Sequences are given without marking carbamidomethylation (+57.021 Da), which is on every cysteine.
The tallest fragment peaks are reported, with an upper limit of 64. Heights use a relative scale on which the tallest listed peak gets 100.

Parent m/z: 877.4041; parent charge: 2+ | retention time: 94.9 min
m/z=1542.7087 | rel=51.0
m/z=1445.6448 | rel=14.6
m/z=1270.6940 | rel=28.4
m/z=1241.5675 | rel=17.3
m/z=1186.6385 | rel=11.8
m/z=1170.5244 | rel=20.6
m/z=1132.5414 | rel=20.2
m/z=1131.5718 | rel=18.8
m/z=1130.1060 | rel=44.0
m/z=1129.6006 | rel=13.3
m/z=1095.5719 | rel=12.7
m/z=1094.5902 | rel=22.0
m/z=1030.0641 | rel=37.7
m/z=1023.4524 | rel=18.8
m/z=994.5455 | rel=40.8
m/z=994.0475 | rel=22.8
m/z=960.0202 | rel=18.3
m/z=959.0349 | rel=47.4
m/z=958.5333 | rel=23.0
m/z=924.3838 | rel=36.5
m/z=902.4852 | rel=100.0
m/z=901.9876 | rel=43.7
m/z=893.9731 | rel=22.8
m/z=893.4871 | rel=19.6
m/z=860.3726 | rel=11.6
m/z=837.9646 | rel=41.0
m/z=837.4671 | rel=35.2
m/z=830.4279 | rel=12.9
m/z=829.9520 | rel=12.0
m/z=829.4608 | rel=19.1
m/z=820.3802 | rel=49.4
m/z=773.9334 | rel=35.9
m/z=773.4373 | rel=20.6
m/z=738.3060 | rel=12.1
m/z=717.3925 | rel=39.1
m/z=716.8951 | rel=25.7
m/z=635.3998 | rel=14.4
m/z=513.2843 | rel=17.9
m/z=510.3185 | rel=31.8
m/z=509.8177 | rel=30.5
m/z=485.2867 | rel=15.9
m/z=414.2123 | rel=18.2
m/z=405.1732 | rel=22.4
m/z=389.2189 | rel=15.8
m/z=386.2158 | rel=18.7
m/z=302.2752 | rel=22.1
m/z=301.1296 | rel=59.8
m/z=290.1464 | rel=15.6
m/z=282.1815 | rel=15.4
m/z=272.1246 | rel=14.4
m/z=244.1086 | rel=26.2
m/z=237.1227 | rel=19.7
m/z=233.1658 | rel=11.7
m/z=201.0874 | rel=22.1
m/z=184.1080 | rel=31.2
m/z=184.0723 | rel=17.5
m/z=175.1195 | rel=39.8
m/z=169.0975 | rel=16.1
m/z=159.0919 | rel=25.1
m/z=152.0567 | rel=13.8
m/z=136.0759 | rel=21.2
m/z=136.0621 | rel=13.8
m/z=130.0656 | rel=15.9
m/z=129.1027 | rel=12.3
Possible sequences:
1) NPPGFAFVWFADDRD | 99%
Theoretical neutral mass: 1752.7896 Da; Backbone bonds with an ion: 10 of 14; Source protein: Similar to arginine/serine-rich splicing factor 7 (Esi_0638_0002, D7G5E4); Protein's organism: Ectocarpus siliculosus; Termini: one end was not made by the enzyme
Matched peaks:
- W immonium, 159.0919
- a2, 184.1080
- y2, 290.1464
- y3, 405.1732
- y6, 738.3060
- y14²⁺, 820.3802
- b8, 830.4279
- y7, 924.3838
- y8, 1023.4524
- y9, 1170.5244
- y10, 1241.5675
- y12, 1445.6448
- y13, 1542.7087

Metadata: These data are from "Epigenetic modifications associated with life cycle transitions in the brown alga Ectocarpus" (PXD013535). The analysed material came from Ectocarpus siliculosus. Recorded for this sample: strain: Ec32; material: histones from isolated nuclei; extract: acid-extracted histones, SDS-PAGE gel band, protease digest. Digestion of the proteins employed trypsin. Peptides were fragmented with HCD and the spectra were recorded on Q Exactive HF-X.